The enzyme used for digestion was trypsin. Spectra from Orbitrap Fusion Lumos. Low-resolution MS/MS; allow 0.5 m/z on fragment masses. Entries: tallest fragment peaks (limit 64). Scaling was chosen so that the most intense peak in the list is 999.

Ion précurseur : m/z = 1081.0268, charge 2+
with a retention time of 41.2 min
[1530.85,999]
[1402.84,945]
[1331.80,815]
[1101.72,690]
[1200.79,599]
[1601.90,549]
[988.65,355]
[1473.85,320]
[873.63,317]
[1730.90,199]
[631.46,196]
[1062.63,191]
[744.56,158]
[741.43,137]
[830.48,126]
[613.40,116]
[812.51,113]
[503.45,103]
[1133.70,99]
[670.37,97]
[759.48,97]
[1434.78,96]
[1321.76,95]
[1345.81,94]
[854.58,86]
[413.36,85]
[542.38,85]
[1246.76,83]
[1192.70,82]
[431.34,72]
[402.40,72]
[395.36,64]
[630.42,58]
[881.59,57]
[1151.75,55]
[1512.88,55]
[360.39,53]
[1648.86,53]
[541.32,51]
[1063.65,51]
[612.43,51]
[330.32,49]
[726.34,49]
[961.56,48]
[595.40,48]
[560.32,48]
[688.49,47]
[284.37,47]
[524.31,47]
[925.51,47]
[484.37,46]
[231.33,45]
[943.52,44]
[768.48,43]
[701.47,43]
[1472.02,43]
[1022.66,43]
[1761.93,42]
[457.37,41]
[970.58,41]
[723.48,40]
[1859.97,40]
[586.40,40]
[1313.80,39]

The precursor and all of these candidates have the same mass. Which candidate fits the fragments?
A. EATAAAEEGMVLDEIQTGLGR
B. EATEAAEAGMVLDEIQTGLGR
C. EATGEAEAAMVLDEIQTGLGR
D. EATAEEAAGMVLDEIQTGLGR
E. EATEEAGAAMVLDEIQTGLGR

E (EATEEAGAAMVLDEIQTGLGR).

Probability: 0.99
Matched peaks:
mz,ion
284.37,b3-H2O
402.40,y4
413.36,b4-H2O
431.34,b4
503.45,y5
542.38,b5-H2O or y10-H2O 2+
560.32,b5
613.40,b6-H2O
631.46,y6 or b6
670.37,b7-H2O
688.49,b7
741.43,b8-H2O
744.56,y7
759.48,b8
812.51,b9-H2O
830.48,b9
873.63,y8
943.52,b10-H2O
961.56,b10
970.58,y9-H2O
988.65,y9
1101.72,y10
1200.79,y11
1313.80,y12-H2O
1331.80,y12
1402.84,y13
1473.85,y14
1530.85,y15 or b15
1601.90,y16
1730.90,y17
1859.97,y18